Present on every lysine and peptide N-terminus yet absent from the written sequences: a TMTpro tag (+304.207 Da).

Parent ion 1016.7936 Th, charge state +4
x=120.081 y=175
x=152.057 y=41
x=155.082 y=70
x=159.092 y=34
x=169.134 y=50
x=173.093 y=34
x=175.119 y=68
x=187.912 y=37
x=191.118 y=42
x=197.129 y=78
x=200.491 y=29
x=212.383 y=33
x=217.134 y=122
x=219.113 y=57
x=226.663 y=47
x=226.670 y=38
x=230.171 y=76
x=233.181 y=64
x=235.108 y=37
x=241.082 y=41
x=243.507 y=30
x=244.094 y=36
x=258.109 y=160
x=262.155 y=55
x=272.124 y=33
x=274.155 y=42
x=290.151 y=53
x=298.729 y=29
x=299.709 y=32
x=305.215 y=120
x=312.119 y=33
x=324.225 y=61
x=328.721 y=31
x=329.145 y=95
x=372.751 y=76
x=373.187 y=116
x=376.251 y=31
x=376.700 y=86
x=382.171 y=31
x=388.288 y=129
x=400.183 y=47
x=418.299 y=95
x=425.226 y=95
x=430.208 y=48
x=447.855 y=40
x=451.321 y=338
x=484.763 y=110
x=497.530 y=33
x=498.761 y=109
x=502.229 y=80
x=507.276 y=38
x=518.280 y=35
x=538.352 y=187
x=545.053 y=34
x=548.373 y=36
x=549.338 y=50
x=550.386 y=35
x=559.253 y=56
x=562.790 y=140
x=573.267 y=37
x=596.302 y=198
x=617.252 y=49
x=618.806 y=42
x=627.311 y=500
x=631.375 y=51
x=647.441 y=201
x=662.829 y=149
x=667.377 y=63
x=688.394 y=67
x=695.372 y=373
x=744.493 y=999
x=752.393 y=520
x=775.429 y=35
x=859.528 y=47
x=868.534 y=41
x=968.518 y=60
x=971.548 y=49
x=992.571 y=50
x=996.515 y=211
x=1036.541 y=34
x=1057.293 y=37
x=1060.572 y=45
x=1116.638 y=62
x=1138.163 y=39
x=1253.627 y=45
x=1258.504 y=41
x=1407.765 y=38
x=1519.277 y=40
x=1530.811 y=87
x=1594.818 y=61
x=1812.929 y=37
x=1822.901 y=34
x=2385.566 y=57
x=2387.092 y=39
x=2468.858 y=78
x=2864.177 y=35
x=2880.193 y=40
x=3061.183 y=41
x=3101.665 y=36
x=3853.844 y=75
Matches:
1. GSM(+15.99)VGPFQEAAFALPVSGM(+15.99)DKPVFTDPPVK (fairly confident, 90%)
Modified residues: oxidation on M3 and oxidation on M19
Mass error: -4.1 ppm
Matched intensity: 49%
From protein: Peptidyl-prolyl cis-trans isomerase NIMA-interacting 4 (PIN4, Q9Y237)
Residues the ladder does not order: G1-M3, P6-F7, Q8-E9, A10-D20, K21-T25
Identified fragments:
120.081,imm. F
272.124,int. EAA
290.151,int. AAF
305.215,intact tag
324.225,y3²⁺
329.145,int. QEA
372.751,y4²⁺
373.187,int. PFQ
400.183,int. QEAA
430.208,int. GPFQ
451.321,y1
502.229,int. PFQE
550.386,y2
573.267,int. PFQEA
596.302,b3
631.375,b4-CH4SO
647.441,y3
667.377,a4
688.394,b5-CH4SO
695.372,b4
744.493,y4
752.393,b5
859.528,y5
868.534,y10²⁺
968.518,a7
996.515,b7
1060.572,b8-CH4SO
1253.627,b9
1594.818,b25-NH3²⁺

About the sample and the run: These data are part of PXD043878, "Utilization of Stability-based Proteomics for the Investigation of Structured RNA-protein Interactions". Species sampled: Homo sapiens. Sample conditions: strain: LNCaP; material: nuclear lysate. Enzymatic digestion was performed using trypsin. The mass spectrometer used was Orbitrap Exploris 480, with HCD as the fragmentation method.